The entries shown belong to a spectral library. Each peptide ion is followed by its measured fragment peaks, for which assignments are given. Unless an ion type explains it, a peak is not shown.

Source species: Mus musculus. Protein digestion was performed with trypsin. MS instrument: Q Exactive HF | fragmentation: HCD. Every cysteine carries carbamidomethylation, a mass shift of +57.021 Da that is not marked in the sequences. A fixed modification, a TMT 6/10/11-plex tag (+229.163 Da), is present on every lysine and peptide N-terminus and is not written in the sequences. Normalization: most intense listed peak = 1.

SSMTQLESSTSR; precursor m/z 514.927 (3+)
101.071 0.21 "immonium Q"
102.055 0.11 "immonium E"
104.053 0.13 "immonium M"
112.087 0.05 "immonium R-NH3"
158.092 0.11 "y1-NH3"
171.076 0.06 "ST-H2O internal"
175.119 0.24 "y1"
189.087 0.07 "ST internal"
212.103 0.07 "TQ-H2O internal"
215.139 0.07 "LE-CO internal"
230.113 0.05 "TQ internal"
230.170 1.00 "intact tag"
243.134 0.05 "LE internal"
245.124 0.15 "y2-NH3"
262.151 0.10 "y2"
317.202 0.14 "b1"
346.172 0.06 "y3-NH3"
363.198 0.07 "y3"
376.239 0.13 "a2"
386.224 0.07 "b2-H2O"
404.234 0.61 "b2"
450.230 0.17 "y4"
507.280 0.21 "a3"
519.252 0.06 "y5-H2O"
535.275 0.60 "b3"
537.263 0.54 "y5"
608.327 0.11 "a4"
618.312 0.34 "b4-H2O"
636.322 0.33 "b4"
648.295 0.15 "y6-H2O"
666.306 0.41 "y6"
736.386 0.13 "a5"
746.370 0.07 "b5-H2O"
764.381 0.34 "b5"
779.389 0.22 "y7"
Confidence: near certain

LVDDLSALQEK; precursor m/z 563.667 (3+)
101.071 0.04 "immonium Q"
157.134 0.06 "AL-CO internal"
183.113 0.03 "LS-H2O internal"
185.128 0.02 "AL internal"
201.123 0.03 "LS internal"
230.114 0.02 "QE-CO internal"
230.170 0.31 "intact tag"
231.061 0.03 "DD internal"
242.150 0.04 "LQ internal"
244.157 0.02 "y2-H2O^2"
258.108 0.02 "QE internal"
308.186 0.10 "y3-H2O^2"
315.259 0.06 "a1"
343.254 0.15 "b1"
376.275 0.55 "y1"
414.328 0.03 "a2"
442.323 0.14 "b2"
487.308 0.08 "y2-H2O"
505.318 0.50 "y2"
557.349 0.24 "b3"
615.368 0.05 "y3-H2O"
616.350 0.25 "y3-NH3"
633.377 0.34 "y3"
654.366 0.03 "b4-H2O"
672.376 1.00 "b4"
746.461 0.08 "y4"
757.464 0.03 "a5"
785.460 0.21 "b5"
817.498 0.03 "y5"
844.497 0.06 "a6"
854.482 0.43 "b6-H2O"
872.492 0.29 "b6"
915.534 0.05 "a7"
925.518 0.11 "b7-H2O"
943.529 0.14 "b7"
Confidence: near certain

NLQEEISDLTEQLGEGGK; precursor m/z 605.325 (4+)
101.071 0.13 "immonium Q"
102.055 0.41 "immonium E"
159.076 0.08 "GE-CO internal"
187.071 0.12 "GE internal"
197.128 0.12 "LT-H2O internal"
201.123 0.09 "IS internal"
203.066 0.06 "SD internal"
203.103 0.06 "TE-CO internal"
213.087 0.07 "TE-H2O internal"
215.139 0.06 "LT internal"
217.152 0.07 "y2^2"
229.118 0.04 "DL internal"
230.170 0.31 "intact tag"
231.098 0.15 "TE internal"
240.098 0.10 "QE-H2O internal"
241.082 0.19 "EE-H2O internal"
258.108 0.07 "QE internal"
259.092 0.11 "EE internal"
298.139 0.05 "ISD-H2O internal"
312.155 0.09 "EIS-H2O internal"
316.150 0.10 "ISD internal"
330.166 0.05 "EIS internal"
344.213 0.36 "b1"
359.156 0.11 "TEQ internal"
376.276 0.29 "y1"
417.198 0.05 "SDLT internal"
429.302 0.12 "a2"
433.297 0.30 "y2"
457.297 0.46 "b2"
490.319 1.00 "y3"
557.361 0.07 "a3"
585.356 0.59 "b3"
601.350 0.05 "y4-H2O"
619.361 0.24 "y4"
658.372 0.06 "y5-H2O"
676.383 0.85 "y5"
686.403 0.10 "a4"
697.373 0.04 "b4-NH3"
714.398 0.63 "b4"
789.467 0.20 "y6"
815.446 0.16 "a5"
826.413 0.06 "b5-NH3"
843.441 0.96 "b5"
900.500 0.05 "y7-NH3"
917.525 0.06 "y7"
956.525 0.13 "b6"
1043.556 0.04 "b7"
1158.584 0.19 "b8"
Confidence: near certain

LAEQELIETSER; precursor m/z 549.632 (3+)
101.071 0.12 "immonium Q"
102.055 0.31 "immonium E"
112.087 0.05 "immonium R-NH3"
158.092 0.10 "y1-NH3"
171.076 0.04 "TS-H2O internal"
175.119 0.38 "y1"
189.087 0.05 "TS internal"
199.071 0.03 "SE-H2O internal"
215.139 0.09 "EL-CO internal"
217.082 0.09 "SE internal"
230.170 0.18 "intact tag"
240.098 0.06 "EQ-H2O internal"
243.134 0.09 "EL internal"
258.108 0.05 "EQ internal"
287.135 0.08 "y2-NH3"
304.161 0.06 "y2"
315.259 0.10 "a1"
343.254 0.31 "b1"
374.167 0.08 "y3-NH3"
386.296 0.06 "a2"
391.193 0.13 "y3"
414.291 0.56 "b2"
475.215 0.05 "y4-NH3"
492.241 0.43 "y4"
515.339 0.13 "a3"
543.334 0.73 "b3"
603.273 0.17 "y5-H2O"
604.253 0.03 "y5-NH3"
621.284 0.67 "y5"
643.398 0.14 "a4"
671.393 0.64 "b4"
716.357 0.05 "y6-H2O"
734.368 0.58 "y6"
772.440 0.32 "a5"
782.428 0.02 "b5-H2O"
783.407 0.06 "b5-NH3"
800.435 1.00 "b5"
847.452 0.17 "y7"
885.523 0.03 "a6"
913.519 0.16 "b6"
976.495 0.06 "y8"
Confidence: near certain